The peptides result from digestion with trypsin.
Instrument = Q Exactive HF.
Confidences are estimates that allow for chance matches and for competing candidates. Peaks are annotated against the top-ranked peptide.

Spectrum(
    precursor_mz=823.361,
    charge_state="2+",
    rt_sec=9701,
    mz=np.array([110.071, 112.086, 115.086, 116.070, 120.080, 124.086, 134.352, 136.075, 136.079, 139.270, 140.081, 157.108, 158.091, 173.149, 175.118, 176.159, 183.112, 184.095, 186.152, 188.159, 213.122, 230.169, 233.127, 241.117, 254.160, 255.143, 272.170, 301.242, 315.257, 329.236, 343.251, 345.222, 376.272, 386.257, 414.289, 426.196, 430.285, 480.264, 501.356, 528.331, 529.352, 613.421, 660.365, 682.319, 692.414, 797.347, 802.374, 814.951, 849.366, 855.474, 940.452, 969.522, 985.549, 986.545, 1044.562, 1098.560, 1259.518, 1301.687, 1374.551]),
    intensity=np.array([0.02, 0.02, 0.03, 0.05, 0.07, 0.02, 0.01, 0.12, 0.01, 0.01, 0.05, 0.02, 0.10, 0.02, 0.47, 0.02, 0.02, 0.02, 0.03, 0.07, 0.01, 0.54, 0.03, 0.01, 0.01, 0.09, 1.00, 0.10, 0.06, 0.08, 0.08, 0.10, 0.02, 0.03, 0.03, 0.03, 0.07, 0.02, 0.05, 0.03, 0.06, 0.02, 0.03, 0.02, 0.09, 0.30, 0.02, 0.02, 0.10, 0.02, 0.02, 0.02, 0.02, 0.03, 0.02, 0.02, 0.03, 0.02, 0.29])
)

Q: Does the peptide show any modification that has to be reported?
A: Yes, the peptide is modified: a TMT 6/10/11-plex tag on the N-terminus and methylthio (MMTS) blocking on C3.

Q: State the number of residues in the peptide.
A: Length: 12 residues.

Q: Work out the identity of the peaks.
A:
112.09: imm(R-NH3)
120.08: imm(F)
136.08: imm(Y)
157.11: y1-H2O+
158.09: y1-NH3+
175.12: y1+
230.17: intact tag
254.16: y2-H2O+
255.14: y2-NH3+
272.17: y2+
301.24: a1+
329.24: b1+
386.26: b2+
682.32: b4+
797.35: b5+
849.37: y7+
1259.52: b9+
1374.55: b10+

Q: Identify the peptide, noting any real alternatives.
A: [TMT6plex]-VGC[Methylthio]FDPYSDDPR (confidence 99%)

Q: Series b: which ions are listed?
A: b1, b2, b4, b5, b9 and b10.